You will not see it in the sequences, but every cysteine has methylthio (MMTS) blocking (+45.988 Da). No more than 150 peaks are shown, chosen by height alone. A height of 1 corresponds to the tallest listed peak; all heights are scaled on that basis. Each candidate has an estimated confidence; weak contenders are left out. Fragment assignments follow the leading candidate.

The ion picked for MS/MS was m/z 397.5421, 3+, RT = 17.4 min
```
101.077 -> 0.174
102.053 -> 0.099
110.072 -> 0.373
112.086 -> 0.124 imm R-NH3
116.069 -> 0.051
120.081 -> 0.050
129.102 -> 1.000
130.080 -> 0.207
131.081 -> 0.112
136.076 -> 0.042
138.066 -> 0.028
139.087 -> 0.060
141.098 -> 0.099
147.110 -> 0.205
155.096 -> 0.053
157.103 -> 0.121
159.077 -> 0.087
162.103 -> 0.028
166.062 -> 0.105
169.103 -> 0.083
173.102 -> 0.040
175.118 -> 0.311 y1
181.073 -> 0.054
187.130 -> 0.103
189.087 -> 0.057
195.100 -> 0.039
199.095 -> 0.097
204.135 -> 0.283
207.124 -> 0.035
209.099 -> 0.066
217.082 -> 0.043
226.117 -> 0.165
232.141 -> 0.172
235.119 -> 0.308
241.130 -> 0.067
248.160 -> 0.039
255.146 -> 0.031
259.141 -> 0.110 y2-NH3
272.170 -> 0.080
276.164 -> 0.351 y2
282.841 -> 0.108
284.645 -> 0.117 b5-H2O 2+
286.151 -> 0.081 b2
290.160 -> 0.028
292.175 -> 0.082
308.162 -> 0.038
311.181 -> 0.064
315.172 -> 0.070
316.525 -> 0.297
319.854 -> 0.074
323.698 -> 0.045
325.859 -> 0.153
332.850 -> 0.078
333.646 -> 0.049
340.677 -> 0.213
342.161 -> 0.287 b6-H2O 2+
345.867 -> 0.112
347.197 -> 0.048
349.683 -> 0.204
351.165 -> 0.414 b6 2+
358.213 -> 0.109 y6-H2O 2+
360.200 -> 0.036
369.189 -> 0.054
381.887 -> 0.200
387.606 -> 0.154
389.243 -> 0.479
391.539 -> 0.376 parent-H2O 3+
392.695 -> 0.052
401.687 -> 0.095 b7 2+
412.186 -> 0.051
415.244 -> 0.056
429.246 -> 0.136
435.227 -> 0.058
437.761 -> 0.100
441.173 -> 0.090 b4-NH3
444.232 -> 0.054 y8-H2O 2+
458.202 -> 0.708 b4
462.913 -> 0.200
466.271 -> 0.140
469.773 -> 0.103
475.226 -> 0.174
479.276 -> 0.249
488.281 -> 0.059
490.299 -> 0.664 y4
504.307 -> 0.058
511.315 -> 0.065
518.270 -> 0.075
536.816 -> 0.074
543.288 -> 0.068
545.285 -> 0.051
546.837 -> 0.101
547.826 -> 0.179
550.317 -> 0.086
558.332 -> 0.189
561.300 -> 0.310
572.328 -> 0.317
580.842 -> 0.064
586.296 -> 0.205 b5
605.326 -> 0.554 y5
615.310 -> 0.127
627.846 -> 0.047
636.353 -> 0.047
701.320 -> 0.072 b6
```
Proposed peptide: REGDKDTLTR (near certain)
PTMs: none
Elemental formula: C47H83N17O19
Cleavages seen: 7 of 9
Measured neutral mass: 1189.604 Da
Order not fixed by the main ion series: R1-E2, G3-D4

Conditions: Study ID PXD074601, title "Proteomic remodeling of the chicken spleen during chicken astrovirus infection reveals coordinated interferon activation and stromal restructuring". The sample derives from Gallus gallus. Recorded for this sample: strain: specific-pathogen-free White Leghorn; material: spleen; time: 4 days post-infection. Proteins were digested with trypsin. The instrument used was Q Exactive.